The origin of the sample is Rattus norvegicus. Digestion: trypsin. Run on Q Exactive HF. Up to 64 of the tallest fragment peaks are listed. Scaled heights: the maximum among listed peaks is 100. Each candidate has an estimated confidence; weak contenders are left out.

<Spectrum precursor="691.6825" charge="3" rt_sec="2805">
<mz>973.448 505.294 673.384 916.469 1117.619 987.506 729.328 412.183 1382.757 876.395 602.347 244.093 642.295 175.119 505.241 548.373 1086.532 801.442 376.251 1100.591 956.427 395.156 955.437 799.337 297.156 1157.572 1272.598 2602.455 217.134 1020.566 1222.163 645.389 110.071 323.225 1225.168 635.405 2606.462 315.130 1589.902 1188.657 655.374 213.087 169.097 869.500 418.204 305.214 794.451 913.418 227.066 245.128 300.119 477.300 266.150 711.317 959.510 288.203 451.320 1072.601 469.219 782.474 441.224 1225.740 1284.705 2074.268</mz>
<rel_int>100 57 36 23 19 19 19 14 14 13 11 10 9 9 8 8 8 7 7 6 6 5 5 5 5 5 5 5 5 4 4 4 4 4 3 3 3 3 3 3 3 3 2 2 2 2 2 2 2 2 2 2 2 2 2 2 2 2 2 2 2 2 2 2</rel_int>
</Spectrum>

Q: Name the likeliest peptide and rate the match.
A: (+304.21)-AEPAQN(+0.98)ALPFSHSAGDR (99%)

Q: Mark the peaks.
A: {"imm(H)": 110.071, "internal PA": 169.097, "y1": 175.119, "internal PF-CO": 217.134, "internal QN(+0.98)": 244.093, "internal PF": 245.128, "internal PAQ": 297.156, "tag ion": 305.214, "internal AQN(+0.98)": 315.130, "b1": 376.251, "internal PAQN(+0.98)": 412.183, "y4": 418.204, "internal PFSH": 469.219, "a2": 477.300, "y5": 505.241, "b2": 505.294, "b3": 602.347, "y6": 642.295, "a4": 645.389, "b4-H2O": 655.374, "b4": 673.384, "y7-H2O": 711.317, "y7": 729.328, "b5": 801.442, "y8": 876.395, "b6": 916.469, "y9-H2O": 955.437, "y9-NH3": 956.427, "a7": 959.510, "y9": 973.448, "b7": 987.506, "a8": 1072.601, "y10": 1086.532, "b8": 1100.591, "y11": 1157.572, "y12": 1272.598}

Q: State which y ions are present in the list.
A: y1, y4, y5, y6, y7, y8, y9, y10, y11 and y12.

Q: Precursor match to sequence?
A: The calculated value is m/z 691.6822, and the resulting error is +0.4 ppm.

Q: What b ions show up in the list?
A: b1, b2, b3, b4, b5, b6, b7 and b8.